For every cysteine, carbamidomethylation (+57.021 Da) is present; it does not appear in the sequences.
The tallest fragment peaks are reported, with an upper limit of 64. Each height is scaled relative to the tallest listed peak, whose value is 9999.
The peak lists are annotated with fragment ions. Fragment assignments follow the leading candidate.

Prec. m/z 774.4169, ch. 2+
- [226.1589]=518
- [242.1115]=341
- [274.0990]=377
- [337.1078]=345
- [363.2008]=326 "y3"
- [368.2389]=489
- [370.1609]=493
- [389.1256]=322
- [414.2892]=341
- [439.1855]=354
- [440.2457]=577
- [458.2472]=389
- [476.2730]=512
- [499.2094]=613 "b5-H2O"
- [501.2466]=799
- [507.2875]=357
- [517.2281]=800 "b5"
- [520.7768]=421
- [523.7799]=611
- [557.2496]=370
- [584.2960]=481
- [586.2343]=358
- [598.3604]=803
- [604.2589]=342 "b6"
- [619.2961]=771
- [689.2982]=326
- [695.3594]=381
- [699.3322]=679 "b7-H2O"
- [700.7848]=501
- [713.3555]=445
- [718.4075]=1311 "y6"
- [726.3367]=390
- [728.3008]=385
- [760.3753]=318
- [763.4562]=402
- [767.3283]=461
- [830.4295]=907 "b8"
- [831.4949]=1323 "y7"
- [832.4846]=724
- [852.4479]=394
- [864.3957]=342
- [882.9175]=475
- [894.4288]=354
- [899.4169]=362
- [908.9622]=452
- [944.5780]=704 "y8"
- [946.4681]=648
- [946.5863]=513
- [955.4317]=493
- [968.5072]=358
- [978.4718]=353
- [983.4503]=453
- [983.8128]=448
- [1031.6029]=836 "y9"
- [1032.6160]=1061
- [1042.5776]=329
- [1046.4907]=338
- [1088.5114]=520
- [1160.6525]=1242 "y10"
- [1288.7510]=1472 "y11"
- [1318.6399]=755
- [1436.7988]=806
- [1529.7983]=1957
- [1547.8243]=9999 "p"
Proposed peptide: GSDKESILELITSR, high, 99%
Mods: none; Formula: C65H114N18O25; Precursor error: -0.6 ppm; Explained intensity: 44%; Bond coverage: 7 of 13; Neutral mass: 1546.819 Da; Residues whose order the peaks leave open: G1-D3, E9-I11, T12-R14

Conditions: In terms of species, the sample is from Mus musculus. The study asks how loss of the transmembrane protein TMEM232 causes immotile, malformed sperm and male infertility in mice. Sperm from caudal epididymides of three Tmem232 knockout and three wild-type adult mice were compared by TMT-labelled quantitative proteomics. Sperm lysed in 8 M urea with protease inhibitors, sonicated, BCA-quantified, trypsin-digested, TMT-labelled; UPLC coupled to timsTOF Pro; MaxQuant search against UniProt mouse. Digestion enzyme: trypsin. Run on timsTOF Pro. The peak lists were processed by MaxQuant, which moves fragments of known charge to their 1+ m/z.